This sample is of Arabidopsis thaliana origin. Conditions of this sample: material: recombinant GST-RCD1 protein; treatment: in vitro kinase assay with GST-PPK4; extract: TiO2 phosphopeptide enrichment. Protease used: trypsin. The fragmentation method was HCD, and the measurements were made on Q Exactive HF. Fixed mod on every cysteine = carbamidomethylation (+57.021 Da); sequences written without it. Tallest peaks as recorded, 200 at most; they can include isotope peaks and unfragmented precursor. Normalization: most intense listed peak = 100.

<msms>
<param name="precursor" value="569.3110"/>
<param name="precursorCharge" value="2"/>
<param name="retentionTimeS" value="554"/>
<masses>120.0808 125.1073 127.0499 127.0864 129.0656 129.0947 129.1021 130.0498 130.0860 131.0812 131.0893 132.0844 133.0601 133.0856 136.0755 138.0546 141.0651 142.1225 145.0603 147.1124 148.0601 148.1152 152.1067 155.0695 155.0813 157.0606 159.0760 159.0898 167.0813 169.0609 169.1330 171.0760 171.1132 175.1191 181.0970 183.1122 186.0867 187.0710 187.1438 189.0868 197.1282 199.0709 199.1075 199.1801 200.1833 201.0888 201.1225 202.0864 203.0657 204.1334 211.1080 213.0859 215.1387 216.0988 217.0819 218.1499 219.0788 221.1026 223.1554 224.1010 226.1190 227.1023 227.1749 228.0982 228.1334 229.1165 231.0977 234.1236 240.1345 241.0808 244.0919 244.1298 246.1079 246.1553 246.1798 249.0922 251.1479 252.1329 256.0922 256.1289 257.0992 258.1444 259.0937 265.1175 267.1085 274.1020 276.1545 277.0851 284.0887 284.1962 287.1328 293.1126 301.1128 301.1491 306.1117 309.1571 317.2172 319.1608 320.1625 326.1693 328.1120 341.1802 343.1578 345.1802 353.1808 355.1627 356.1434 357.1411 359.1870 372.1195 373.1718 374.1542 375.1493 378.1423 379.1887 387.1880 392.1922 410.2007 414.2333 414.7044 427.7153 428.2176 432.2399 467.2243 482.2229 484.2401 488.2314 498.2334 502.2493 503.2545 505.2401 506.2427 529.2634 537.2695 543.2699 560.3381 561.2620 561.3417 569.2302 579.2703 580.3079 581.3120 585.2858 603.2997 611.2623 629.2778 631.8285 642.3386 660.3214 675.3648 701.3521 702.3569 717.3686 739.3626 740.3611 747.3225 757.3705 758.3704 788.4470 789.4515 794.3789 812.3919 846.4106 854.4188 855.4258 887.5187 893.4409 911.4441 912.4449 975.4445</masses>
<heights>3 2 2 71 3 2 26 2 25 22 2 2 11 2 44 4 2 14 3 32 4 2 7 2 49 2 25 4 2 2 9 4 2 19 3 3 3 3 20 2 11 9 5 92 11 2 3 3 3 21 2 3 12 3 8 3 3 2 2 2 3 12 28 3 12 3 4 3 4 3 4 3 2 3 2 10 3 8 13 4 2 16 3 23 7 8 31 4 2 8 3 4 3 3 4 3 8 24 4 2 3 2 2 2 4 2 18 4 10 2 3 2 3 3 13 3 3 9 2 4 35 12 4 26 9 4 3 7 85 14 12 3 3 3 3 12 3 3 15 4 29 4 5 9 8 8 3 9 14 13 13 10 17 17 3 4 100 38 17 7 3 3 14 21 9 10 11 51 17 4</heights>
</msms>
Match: LLGPPGTPEEK (99%)
PTMs: none | Formula: C51H84N12O17 | Calculated mass: 1136.6077 Da | Mass error: -0.3 ppm | Specificity: one end was not made by the enzyme
Fragment matches: 127.0864 -> GP-CO internal, 129.1021 -> y1-H2O, 130.0860 -> y1-NH3, 131.0812 -> GT-CO internal, 131.0893 -> y1-NH3 isotope, 132.0844 -> GT-CO internal isotope, 141.0651 -> GT-H2O internal, 147.1124 -> y1, 148.1152 -> y1 isotope, 155.0813 -> GP internal, 159.0760 -> GT internal, 171.1132 -> LG internal, 181.0970 -> TP-H2O internal, 199.1075 -> TP internal, 199.1801 -> a2, 200.1833 -> a2 isotope, 227.1023 -> PE internal, 227.1749 -> b2, 231.0977 -> EE-CO internal, 241.0808 -> EE-H2O internal, 252.1329 -> GPP internal, 256.1289 -> PGT internal, 258.1444 -> y2-H2O, 259.0937 -> EE internal, 276.1545 -> y2, 284.1962 -> b3, 309.1571 -> GPPG internal, 353.1808 -> PPGT internal, 356.1434 -> PEE internal, 379.1887 -> y7++, 387.1880 -> y3-H2O, 427.7153 -> y8++, 428.2176 -> y8++ isotope, 482.2229 -> PGTPE internal, 484.2401 -> y4-H2O, 502.2493 -> y4, 503.2545 -> y4 isotope, 585.2858 -> y5-H2O, 603.2997 -> y5, 611.2623 -> PGTPEE internal, 660.3214 -> y6, 739.3626 -> y7-H2O, 740.3611 -> y7-H2O isotope, 757.3705 -> y7, 758.3704 -> y7 isotope, 854.4188 -> y8, 855.4258 -> y8 isotope, 893.4409 -> y9-H2O, 911.4441 -> y9, 912.4449 -> y9 isotope